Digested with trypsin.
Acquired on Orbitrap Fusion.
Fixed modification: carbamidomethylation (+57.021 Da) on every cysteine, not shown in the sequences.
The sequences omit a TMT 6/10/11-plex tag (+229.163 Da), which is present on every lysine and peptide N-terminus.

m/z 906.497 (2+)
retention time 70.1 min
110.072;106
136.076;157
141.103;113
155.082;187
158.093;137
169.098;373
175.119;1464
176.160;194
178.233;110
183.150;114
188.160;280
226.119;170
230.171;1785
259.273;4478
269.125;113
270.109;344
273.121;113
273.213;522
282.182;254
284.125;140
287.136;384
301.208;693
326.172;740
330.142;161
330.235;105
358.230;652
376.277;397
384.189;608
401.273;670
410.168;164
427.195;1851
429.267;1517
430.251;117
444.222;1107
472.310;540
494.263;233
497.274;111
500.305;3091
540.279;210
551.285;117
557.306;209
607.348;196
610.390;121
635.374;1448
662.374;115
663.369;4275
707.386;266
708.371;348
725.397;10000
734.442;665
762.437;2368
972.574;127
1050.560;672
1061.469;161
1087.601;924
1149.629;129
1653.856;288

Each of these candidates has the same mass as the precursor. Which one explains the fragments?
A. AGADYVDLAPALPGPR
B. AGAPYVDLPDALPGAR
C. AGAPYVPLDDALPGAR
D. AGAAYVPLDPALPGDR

Answer D: AGAAYVPLDPALPGDR.

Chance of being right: 99%
Labelled peaks: 175.119 y1; 444.222 y4; 557.306 y5; 725.397 y7; 1050.560 y10; 1149.629 y11; 301.208 b1; 358.230 b2; 429.267 b3; 500.305 b4; 663.369 b5; 762.437 b6; 972.574 b8; 1087.601 b9; 158.093 y1-17; 273.121 y2-17; 330.142 y3-17; 427.195 y4-17; 540.279 y5-17; 707.386 y7-18; 708.371 y7-17; 273.213 a1; 330.235 a2; 401.273 a3; 472.310 a4; 635.374 a5; 734.442 a6; 141.103 int(PA-28); 155.082 int(PG); 169.098 int(PA); 270.109 int(PGD); 282.182 int(PAL); 284.125 int(DPA); 326.172 int(PLD); 494.263 int(PLDPA); 551.285 int(PALPGD); 607.348 int(PLDPAL); 136.076 imm Y; 230.171 intact tag